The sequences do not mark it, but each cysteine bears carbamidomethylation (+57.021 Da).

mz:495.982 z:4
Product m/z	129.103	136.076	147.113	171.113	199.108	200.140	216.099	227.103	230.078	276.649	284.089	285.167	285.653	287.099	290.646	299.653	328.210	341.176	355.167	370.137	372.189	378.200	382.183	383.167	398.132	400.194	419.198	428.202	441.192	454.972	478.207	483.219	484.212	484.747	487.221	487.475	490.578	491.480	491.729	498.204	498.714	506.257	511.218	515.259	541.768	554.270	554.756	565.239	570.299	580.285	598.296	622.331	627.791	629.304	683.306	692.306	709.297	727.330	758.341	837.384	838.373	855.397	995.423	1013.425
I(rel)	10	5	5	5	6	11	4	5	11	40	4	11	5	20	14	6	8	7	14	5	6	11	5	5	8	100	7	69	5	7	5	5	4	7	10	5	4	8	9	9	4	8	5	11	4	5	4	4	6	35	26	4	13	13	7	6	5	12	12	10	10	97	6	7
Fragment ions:
- 147.113: y1+ +K
- 378.200: y4+ +SGS
- 515.259: y5+ +H
- 629.304: y6+ +N
- 758.341: y7+ +E
- 855.397: y8+ +P
- 428.202: y8++
- 484.747: y9++ +L
- 541.768: y10++ +N
- 627.791: y12++ +GD
- 692.306: y13++ +E
- 285.167: b2+ +RQ
- 400.194: b3+ +D
- 598.296: b5+ +PT
- 299.653: b5++
- 727.330: b6+ +E
- 1013.425: b9+ +GDN
- 129.103: y1-H2O+
- 837.384: y8-H2O+
- 838.373: y8-NH3+
- 419.198: y8-H2O++
- 683.306: y13-H2O++
- 382.183: b3-H2O+
- 383.167: b3-NH3+
- 580.285: b5-H2O+
- 290.646: b5-H2O++
- 355.167: b6-H2O++
- 441.192: b8-H2O++
- 995.423: b9-H2O+
- 554.756: b10-H2O++
- 570.299: a5+
- 491.480: parent-H2O++++
- 491.729: parent-NH3++++
- 171.113: int(PT-CO)
- 199.108: int(PT)
- 227.103: int(PE)
- 230.078: int(DN)
- 287.099: int(GDN)
- 478.207: int(PENH)
- 565.239: int(PENHS)
Leading candidate: RQDPTEGDNLPENHSGSK (prob. 99%)
Mods: none
Explained intensity: 78%
Bonds covered: 12 of 17
Source protein: Alsin (ALS2, Q96Q42)
Species: Homo sapiens
Order taken from the database: R1-Q2, P4-T5, G7-D8, S15-S17

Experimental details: The sample is from Homo sapiens. The experiment used HCD for fragmentation.